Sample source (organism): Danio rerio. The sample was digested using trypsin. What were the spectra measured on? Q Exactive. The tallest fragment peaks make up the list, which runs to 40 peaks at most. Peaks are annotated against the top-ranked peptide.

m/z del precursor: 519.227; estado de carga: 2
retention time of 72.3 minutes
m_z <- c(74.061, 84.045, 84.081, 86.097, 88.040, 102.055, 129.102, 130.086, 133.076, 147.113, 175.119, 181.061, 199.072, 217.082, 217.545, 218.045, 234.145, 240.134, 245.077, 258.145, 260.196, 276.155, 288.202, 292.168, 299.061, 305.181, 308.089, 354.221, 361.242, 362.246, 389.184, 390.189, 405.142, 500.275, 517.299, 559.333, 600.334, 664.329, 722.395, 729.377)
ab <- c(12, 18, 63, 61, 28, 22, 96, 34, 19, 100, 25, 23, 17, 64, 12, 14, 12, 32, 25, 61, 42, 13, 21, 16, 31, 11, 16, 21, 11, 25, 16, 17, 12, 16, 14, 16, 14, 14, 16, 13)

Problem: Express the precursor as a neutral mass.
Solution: It is 1036.439 Da, since (m/z − 1.00728) × 2 gives that value.

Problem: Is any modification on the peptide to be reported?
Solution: Yes. Modification(s): oxidation on M4.

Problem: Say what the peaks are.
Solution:
| m/z | ion |
|---|---|
| 147.113 | y1 +K |
| 260.196 | y2 +I |
| 517.299 | y4 +EQ |
| 664.329 | y5 +M(+15.99) |
| 245.077 | b2 +DE |
| 129.102 | y1-H2O |
| 130.086 | y1-NH3 |
| 500.275 | y4-NH3 |
| 600.334 | y5-CH4SO |
| 729.377 | y6-CH4SO |
| 88.040 | a1 |
| 217.082 | a2 |
| 405.142 | M(+15.99)EQ internal |
| 84.045 | imm E-H2O |
| 84.081 | imm K-NH3 |
| 86.097 | imm L/I |
| 102.055 | imm E |

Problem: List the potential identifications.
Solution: DEEM(+15.99)EQIK - near certain, 99%